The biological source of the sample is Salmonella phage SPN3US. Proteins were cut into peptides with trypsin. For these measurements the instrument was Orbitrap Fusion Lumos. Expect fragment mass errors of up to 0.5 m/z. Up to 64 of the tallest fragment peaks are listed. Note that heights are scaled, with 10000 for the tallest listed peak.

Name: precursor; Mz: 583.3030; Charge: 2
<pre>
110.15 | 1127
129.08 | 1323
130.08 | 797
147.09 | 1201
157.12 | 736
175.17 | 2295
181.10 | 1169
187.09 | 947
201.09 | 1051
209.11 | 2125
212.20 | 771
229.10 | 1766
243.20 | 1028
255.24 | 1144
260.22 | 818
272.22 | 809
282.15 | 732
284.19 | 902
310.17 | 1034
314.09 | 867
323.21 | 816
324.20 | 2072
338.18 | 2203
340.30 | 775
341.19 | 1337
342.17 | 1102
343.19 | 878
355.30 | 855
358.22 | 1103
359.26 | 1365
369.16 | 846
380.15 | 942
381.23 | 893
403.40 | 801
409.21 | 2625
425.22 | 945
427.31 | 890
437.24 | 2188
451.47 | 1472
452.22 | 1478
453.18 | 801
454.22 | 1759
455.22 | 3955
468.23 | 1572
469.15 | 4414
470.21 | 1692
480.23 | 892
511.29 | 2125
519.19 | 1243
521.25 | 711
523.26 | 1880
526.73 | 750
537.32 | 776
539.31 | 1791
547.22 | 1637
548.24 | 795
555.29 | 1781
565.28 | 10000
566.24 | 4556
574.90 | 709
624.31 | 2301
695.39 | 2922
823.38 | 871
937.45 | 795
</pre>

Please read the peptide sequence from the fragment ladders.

Precursor m/z = 583.3030, charge = 2+, neutral mass = 1164.591 Da.

Series: y; read from: C-terminus; start: water plus a proton (19.018):
y1 175.17: +156.15 = R
y2 338.18: +163.01 = Y
y3 523.26: +185.08 = K(+57.02)
y4 624.31: +101.05 = T
y5 695.39: +71.08 = A
y6 823.38: +127.99 = K/Q
y7 937.45: +114.07 = N
The whole peptide (MH+) lies 228.15 above the last y ion, matching a gap that could be D + L/I, or E + V, or M + P, or N + N

b ladder from the N-terminus, baseline proton = 1.007:
b2 229.10: +228.09 = a gap that could be D + L/I, or E + V, or M + P, or N + N
b3 343.19: +114.09 = N

Partial sequence: {228.09}N(K/Q)ATK[Carbamidomethyl]YR.

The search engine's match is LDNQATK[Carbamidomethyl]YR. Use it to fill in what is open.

The gap of 228.09 is LD, calculated 228.111.
Its calculated mass is 1164.589 Da, and the precursor gives 1164.591.

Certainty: 90%
Peak labels: 175.17 -> y(1)+, 338.18 -> y(2)+, 523.26 -> y(3)+, 624.31 -> y(4)+, 695.39 -> y(5)+, 823.38 -> y(6)+, 937.45 -> y(7)+, 469.15 -> y(7)++, 526.73 -> y(8)++, 229.10 -> b(2)+, 343.19 -> b(3)+, 157.12 -> y(1)-H2O+, 454.22 -> b(4)-NH3+, 201.09 -> a(2)+